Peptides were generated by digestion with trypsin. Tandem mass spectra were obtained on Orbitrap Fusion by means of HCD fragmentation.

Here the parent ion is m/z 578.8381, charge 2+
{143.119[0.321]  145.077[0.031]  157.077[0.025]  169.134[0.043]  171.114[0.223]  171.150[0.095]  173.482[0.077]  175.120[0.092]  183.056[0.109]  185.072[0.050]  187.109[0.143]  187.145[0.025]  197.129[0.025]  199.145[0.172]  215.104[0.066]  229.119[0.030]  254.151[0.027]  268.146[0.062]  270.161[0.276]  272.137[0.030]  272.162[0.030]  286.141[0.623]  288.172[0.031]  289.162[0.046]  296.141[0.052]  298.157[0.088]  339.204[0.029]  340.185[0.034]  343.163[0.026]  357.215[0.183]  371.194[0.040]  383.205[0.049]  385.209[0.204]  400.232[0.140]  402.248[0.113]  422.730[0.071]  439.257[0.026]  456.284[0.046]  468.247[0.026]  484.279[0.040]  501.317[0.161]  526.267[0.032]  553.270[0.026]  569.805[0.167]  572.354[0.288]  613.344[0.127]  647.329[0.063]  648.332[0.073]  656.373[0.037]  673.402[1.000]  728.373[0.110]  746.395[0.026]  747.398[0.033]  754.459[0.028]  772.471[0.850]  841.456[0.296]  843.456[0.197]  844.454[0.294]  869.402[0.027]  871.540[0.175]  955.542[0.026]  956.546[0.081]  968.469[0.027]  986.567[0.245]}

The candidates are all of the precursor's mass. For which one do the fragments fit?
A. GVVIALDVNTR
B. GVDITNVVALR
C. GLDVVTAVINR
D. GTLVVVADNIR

The answer is C.

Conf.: 99%
Interpreted peaks:
ion	m/z
y1	175.120
y2	289.162
y3	402.248
y4	501.317
y5	572.354
y6	673.402
y7	772.471
y8	871.540
y9	986.567
b2	171.114
b3	286.141
b4	385.209
b5	484.279
y2-NH3	272.137
y7-H2O	754.459
a2	143.119
a4	357.215
a5	456.284
int VV-CO	171.150
int DV-CO	187.109
int VV	199.145
int DV	215.104
int LD	229.119
int VTA-H2O	254.151
int VTA	272.162